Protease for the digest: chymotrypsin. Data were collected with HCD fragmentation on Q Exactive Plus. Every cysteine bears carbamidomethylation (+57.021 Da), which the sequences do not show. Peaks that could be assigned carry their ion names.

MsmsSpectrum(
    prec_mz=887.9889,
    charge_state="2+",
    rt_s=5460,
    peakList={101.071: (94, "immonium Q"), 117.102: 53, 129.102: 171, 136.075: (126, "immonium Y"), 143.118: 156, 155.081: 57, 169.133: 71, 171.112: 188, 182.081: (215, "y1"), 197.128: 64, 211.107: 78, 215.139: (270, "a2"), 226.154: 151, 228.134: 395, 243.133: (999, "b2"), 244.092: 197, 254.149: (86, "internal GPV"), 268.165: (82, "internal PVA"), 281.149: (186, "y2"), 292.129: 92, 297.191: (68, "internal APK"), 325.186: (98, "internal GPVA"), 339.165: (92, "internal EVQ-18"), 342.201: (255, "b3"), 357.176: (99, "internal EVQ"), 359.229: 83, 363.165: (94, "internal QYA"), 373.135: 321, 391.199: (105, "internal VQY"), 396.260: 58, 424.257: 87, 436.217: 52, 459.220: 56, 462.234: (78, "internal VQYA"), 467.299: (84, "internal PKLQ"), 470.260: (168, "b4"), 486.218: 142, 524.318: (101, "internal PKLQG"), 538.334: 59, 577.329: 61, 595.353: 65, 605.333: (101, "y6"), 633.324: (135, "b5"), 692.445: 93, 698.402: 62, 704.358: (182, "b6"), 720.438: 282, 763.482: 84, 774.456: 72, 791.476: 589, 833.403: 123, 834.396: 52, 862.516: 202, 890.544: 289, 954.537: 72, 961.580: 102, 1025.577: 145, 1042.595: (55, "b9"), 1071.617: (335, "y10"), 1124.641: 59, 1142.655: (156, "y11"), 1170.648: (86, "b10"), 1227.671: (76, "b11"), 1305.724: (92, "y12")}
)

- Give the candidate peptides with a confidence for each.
  LEVQYAPKLQGPVAVY
Certainty: 0.99

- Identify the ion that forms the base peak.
  Peak m/z 243.133 -> b2: the first 2 residues (LE), charge 1+.

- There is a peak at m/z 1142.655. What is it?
  m/z 1142.655 is labelled y11, which refers to the last 11 residues (APKLQGPVAVY), charge 1+.